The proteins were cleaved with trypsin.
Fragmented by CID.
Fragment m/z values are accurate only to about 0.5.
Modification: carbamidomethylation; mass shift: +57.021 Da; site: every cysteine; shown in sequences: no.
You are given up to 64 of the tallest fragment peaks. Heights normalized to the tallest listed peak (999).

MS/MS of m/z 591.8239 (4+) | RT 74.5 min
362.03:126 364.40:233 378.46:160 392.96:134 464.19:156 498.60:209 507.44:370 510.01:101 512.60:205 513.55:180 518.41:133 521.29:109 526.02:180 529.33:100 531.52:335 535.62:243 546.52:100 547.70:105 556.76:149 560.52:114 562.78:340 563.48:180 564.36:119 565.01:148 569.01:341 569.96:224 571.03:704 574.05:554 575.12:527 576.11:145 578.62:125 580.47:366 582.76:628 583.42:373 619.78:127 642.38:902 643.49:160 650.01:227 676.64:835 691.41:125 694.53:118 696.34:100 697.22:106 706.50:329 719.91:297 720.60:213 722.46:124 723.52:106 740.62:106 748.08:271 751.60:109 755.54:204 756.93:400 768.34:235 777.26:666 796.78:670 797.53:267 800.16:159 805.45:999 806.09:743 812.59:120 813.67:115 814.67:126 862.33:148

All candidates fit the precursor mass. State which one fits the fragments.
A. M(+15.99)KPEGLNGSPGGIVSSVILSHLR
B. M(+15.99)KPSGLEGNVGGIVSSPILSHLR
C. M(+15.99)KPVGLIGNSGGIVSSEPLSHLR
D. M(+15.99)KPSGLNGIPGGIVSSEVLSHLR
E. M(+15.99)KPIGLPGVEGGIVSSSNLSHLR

The answer is C.

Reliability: 0.99
What each peak is:
ion	m/z
b7++	378.46
b10++	507.44
b5	529.33
b6	642.38
b6 isotope	643.49
y13++	676.64
y14++	719.91
y6	722.46
b7	755.54
y15++	777.26
y16++	805.45
b8	812.59